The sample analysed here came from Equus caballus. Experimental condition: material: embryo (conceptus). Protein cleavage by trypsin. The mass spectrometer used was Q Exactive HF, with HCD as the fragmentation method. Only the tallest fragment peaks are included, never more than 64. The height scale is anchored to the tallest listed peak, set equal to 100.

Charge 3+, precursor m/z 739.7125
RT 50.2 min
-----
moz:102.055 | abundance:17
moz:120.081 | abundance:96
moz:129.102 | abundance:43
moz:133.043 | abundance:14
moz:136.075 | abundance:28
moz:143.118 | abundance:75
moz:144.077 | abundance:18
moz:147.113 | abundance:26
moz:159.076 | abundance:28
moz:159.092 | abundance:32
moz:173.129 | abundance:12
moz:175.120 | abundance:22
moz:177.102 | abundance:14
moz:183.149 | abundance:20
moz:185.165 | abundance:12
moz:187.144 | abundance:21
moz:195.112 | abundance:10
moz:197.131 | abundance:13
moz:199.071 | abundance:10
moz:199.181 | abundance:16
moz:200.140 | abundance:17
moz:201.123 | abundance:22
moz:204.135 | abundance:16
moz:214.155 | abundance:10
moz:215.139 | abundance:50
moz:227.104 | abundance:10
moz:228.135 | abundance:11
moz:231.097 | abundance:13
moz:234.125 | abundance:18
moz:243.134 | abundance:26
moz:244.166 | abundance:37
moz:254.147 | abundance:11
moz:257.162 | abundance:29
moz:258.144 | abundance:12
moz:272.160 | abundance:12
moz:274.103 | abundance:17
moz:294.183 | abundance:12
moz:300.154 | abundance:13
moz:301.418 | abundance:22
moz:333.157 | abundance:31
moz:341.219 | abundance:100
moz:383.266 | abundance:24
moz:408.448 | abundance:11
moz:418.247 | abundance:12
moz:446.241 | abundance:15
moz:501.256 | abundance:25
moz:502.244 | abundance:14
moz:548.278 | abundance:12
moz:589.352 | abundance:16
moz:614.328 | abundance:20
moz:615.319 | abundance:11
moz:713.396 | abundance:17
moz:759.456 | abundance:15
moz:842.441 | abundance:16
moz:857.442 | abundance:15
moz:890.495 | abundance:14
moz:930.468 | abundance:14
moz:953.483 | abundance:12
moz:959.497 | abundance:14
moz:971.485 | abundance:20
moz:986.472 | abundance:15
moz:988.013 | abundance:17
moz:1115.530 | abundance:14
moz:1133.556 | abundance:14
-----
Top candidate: [Carbamidomethyl]-TDVNKIEEFLEEVLC[Carbamidomethyl]PPK - 0.65; or TD[Carbamidomethyl]VNKIEEFLEEVLC[Carbamidomethyl]PPK - 0.15
Interpreted peaks under the best match:
-----
moz:102.055 | abundance:17 | ann:immonium E
moz:120.081 | abundance:96 | ann:immonium F
moz:129.102 | abundance:43 | ann:y(1)-H2O
moz:133.043 | abundance:14 | ann:immonium C(cam)
moz:136.075 | abundance:28 | ann:?
moz:143.118 | abundance:75 | ann:?
moz:144.077 | abundance:18 | ann:?
moz:147.113 | abundance:26 | ann:y(1)
moz:159.076 | abundance:28 | ann:b(1)
moz:159.092 | abundance:32 | ann:?
moz:173.129 | abundance:12 | ann:?
moz:175.120 | abundance:22 | ann:?
moz:177.102 | abundance:14 | ann:?
moz:183.149 | abundance:20 | ann:?
moz:185.165 | abundance:12 | ann:?
moz:187.144 | abundance:21 | ann:?
moz:195.112 | abundance:10 | ann:?
moz:197.131 | abundance:13 | ann:?
moz:199.071 | abundance:10 | ann:?
moz:199.181 | abundance:16 | ann:?
moz:200.140 | abundance:17 | ann:?
moz:201.123 | abundance:22 | ann:?
moz:204.135 | abundance:16 | ann:?
moz:214.155 | abundance:10 | ann:?
moz:215.139 | abundance:50 | ann:?
moz:227.104 | abundance:10 | ann:?
moz:228.135 | abundance:11 | ann:?
moz:231.097 | abundance:13 | ann:?
moz:234.125 | abundance:18 | ann:?
moz:243.134 | abundance:26 | ann:?
moz:244.166 | abundance:37 | ann:y(2)
moz:254.147 | abundance:11 | ann:?
moz:257.162 | abundance:29 | ann:?
moz:258.144 | abundance:12 | ann:?
moz:272.160 | abundance:12 | ann:?
moz:274.103 | abundance:17 | ann:b(2)
moz:294.183 | abundance:12 | ann:?
moz:300.154 | abundance:13 | ann:?
moz:301.418 | abundance:22 | ann:?
moz:333.157 | abundance:31 | ann:?
moz:341.219 | abundance:100 | ann:y(3)
moz:383.266 | abundance:24 | ann:?
moz:408.448 | abundance:11 | ann:?
moz:418.247 | abundance:12 | ann:?
moz:446.241 | abundance:15 | ann:?
moz:501.256 | abundance:25 | ann:y(4)
moz:502.244 | abundance:14 | ann:?
moz:548.278 | abundance:12 | ann:?
moz:589.352 | abundance:16 | ann:?
moz:614.328 | abundance:20 | ann:y(5)
moz:615.319 | abundance:11 | ann:b(5)
moz:713.396 | abundance:17 | ann:y(6)
moz:759.456 | abundance:15 | ann:?
moz:842.441 | abundance:16 | ann:y(7)
moz:857.442 | abundance:15 | ann:b(7)
moz:890.495 | abundance:14 | ann:?
moz:930.468 | abundance:14 | ann:?
moz:953.483 | abundance:12 | ann:y(8)-H2O
moz:959.497 | abundance:14 | ann:?
moz:971.485 | abundance:20 | ann:y(8)
moz:986.472 | abundance:15 | ann:b(8)
moz:988.013 | abundance:17 | ann:?
moz:1115.530 | abundance:14 | ann:b(9)-H2O
moz:1133.556 | abundance:14 | ann:b(9)
-----